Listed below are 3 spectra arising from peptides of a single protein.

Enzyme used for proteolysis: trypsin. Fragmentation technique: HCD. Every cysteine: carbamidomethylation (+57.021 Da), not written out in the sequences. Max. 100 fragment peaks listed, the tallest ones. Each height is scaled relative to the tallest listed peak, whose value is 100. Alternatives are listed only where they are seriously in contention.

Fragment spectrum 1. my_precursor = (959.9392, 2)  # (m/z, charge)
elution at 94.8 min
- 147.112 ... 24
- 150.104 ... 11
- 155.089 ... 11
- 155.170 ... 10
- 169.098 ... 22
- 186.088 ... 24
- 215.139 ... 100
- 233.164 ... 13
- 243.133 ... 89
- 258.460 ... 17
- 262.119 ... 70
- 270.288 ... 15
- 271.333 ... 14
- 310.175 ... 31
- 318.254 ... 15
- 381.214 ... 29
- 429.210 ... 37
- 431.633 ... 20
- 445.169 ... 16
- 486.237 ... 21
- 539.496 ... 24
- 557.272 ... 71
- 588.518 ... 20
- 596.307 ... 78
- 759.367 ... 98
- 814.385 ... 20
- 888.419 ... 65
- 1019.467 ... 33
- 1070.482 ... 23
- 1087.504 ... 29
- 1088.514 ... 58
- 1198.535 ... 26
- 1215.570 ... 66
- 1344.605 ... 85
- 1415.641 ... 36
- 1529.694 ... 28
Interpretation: ELFNAEQQAEYSQAYK
Conf.: strong, 90%
Annotated peaks: 147.112 = y1, 310.175 = y2, 381.214 = y3, 596.307 = y5, 759.367 = y6, 888.419 = y7, 1087.504 = y9, 1215.570 = y10, 1344.605 = y11, 1415.641 = y12, 1529.694 = y13, 243.133 = b2, 1070.482 = y9-NH3, 1198.535 = y10-NH3, 486.237 = b4-H2O, 557.272 = b5-H2O, 215.139 = a2, 186.088 = NA internal, 262.119 = FN internal

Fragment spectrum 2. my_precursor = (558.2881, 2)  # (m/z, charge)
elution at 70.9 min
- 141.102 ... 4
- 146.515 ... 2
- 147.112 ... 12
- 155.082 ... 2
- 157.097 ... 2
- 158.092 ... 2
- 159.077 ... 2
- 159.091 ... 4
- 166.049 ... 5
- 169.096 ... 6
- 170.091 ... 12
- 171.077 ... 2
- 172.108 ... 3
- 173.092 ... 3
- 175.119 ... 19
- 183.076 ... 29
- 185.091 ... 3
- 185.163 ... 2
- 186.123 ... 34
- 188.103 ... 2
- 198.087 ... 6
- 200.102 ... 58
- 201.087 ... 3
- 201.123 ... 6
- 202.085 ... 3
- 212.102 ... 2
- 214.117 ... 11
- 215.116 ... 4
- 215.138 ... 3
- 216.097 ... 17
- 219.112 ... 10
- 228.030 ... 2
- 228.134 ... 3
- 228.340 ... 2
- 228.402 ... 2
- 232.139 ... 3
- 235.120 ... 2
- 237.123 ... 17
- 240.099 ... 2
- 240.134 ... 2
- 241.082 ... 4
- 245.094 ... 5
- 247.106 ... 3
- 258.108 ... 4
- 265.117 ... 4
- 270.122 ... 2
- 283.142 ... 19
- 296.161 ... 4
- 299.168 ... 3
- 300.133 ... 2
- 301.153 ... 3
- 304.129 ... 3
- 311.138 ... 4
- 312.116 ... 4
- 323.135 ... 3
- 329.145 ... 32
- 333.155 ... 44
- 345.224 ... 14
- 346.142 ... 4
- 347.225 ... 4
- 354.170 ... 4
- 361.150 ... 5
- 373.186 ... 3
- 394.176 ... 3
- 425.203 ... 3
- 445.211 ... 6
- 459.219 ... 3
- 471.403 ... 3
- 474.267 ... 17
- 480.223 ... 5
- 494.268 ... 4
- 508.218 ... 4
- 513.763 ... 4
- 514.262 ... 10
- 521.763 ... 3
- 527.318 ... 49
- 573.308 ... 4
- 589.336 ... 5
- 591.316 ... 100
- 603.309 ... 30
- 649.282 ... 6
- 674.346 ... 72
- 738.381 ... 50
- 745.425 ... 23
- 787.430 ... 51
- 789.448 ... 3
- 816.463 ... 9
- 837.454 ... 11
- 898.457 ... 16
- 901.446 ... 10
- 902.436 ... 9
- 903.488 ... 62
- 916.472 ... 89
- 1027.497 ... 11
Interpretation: AQELAEELGR
Conf.: very strong, 99%
Annotated peaks: 175.119 = y1, 232.139 = y2, 345.224 = y3, 474.267 = y4, 603.309 = y5, 674.346 = y6, 787.430 = y7, 916.472 = y8, 200.102 = b2, 329.145 = b3, 158.092 = y1-NH3, 215.116 = y2-NH3, 898.457 = y8-H2O, 1027.497 = y9-NH3, 513.763 = y9-H2O++, 183.076 = b2-NH3, 311.138 = b3-H2O, 312.116 = b3-NH3, 425.203 = b4-NH3, 172.108 = a2, 301.153 = a3, 173.092 = AE-CO internal, 201.087 = AE internal, 240.099 = QE-H2O internal, 258.108 = QE internal

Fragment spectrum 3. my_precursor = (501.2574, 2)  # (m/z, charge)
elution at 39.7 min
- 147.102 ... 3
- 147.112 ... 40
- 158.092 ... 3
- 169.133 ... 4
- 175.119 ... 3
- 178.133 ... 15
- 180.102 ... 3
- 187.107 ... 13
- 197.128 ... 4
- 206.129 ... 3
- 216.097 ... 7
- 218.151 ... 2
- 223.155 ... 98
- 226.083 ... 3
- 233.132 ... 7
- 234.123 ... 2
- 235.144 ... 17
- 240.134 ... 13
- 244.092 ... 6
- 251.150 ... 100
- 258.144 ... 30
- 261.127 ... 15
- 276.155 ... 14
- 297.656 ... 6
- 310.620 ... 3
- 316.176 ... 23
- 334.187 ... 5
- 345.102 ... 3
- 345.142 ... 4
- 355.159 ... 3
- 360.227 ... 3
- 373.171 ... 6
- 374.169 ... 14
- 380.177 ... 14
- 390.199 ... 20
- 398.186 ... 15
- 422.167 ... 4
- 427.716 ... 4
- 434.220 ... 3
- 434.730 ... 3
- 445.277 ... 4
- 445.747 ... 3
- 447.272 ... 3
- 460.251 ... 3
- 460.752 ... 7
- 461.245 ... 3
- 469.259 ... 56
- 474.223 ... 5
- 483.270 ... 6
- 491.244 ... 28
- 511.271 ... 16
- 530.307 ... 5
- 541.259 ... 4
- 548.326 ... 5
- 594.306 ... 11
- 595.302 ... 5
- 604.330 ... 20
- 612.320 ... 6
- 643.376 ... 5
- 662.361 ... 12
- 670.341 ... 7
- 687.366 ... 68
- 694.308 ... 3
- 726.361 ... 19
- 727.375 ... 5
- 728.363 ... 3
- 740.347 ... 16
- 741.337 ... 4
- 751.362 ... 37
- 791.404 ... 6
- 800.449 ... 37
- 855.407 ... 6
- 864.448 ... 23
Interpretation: HLM(+15.99)LTNEK
Conf.: very strong, 99%
Annotated peaks: 147.112 = y1, 276.155 = y2, 390.199 = y3, 491.244 = y4, 604.330 = y5, 751.362 = y6, 864.448 = y7, 251.150 = b2, 398.186 = b3, 511.271 = b4, 612.320 = b5, 726.361 = b6, 855.407 = b7, 258.144 = y2-H2O, 373.171 = y3-NH3, 474.223 = y4-NH3, 687.366 = y6-CH4SO, 800.449 = y7-CH4SO, 334.187 = b3-CH4SO, 380.177 = b3-H2O, 447.272 = b4-CH4SO, 594.306 = b5-H2O, 297.656 = b5-H2O++, 662.361 = b6-CH4SO, 791.404 = b7-CH4SO, 223.155 = a2, 469.259 = precursor-CH4SO++, 216.097 = TN internal, 226.083 = NE-H2O internal, 233.132 = LM(+15.99)-CO internal, 244.092 = NE internal, 261.127 = LM(+15.99) internal, 345.142 = TNE internal

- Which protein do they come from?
  Uncharacterized protein (B9G79_17225, A0A1Z3NDP5, Bdellovibrio bacteriovorus).

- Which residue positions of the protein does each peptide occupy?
  HLMLTNEK (47-54), AQELAEELGR (97-106), ELFNAEQQAEYSQAYK (123-138).

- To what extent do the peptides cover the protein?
  The coverage comes to 34 of 190 residues, or 18%.